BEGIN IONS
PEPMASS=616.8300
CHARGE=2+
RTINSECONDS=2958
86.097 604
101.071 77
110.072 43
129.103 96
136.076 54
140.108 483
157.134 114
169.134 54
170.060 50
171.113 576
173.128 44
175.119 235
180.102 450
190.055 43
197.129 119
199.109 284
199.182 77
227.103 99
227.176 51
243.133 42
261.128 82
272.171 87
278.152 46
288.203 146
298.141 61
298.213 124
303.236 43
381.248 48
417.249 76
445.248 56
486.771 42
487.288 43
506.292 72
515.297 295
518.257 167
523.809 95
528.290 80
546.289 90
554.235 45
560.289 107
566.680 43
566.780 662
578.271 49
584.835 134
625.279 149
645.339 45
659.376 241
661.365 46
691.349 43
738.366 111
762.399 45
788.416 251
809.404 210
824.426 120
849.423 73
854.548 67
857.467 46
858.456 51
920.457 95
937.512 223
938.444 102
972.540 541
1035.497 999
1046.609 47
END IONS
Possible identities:
1) LM[+15.9949]K[+56.0262]ELEEIR: 90%
PTMs: oxidation on M2 and propionylation on K3; Molecular formula: C53H93N13O18S; Calculated mass: 1231.6482 Da; Matched intensity: 29%; Bond coverage: 8 of 8; Precursor neutral mass: 1231.645 Da
Fragment annotation: 86.097 [imm. L/I]; 175.119 [y1]; 197.129 [b2-CH4SO]; 261.128 [b2]; 288.203 [y2]; 381.248 [b3-CH4SO]; 417.249 [y3]; 445.248 [b3]; 486.771 [y7^2]; 528.290 [y8-CH4SO^2]; 546.289 [y4]; 560.289 [y8^2]; 584.835 [parent-CH4SO^2]; 659.376 [y5]; 788.416 [y6]; 972.540 [y7]

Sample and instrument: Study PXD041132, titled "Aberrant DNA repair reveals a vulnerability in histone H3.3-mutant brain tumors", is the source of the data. organism=Homo sapiens. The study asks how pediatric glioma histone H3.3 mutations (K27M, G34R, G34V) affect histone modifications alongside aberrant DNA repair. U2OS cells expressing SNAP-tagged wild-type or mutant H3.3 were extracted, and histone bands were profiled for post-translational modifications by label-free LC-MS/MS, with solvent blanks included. Recorded for this sample: strain: U2OS; material: cells (histone gel bands from total extract). Enzyme used for proteolysis: trypsin. Data were collected with HCD fragmentation on Q Exactive HF.